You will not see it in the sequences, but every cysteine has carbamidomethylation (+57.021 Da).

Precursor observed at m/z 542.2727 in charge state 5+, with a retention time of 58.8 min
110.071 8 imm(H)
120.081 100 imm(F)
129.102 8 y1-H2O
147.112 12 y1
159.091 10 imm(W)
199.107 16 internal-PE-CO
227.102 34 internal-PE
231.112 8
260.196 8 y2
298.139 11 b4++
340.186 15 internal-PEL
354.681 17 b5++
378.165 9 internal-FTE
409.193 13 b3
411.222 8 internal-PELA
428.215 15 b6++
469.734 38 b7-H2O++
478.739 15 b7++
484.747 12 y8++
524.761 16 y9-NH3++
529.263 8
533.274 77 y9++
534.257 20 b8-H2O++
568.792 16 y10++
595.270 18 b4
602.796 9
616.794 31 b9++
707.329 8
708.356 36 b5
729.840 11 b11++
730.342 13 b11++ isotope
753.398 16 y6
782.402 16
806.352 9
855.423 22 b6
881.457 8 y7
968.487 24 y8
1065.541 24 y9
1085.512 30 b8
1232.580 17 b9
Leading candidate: DRHWLFTEFPELAPSQNQNHLK (prob. 99%)
Mods: none
Elemental formula: C123H179N35O35
Calculated mass: 2706.3303 Da
Error: -1.2 ppm
Bond coverage: 15 of 21
Neutral mass: 2706.327 Da
Residues whose order the peaks leave open: D1-H3, P10-E11, N17-H20

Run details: The biological material was derived from Homo sapiens. The proteins underwent trypsin digestion. Precursors were fragmented using HCD.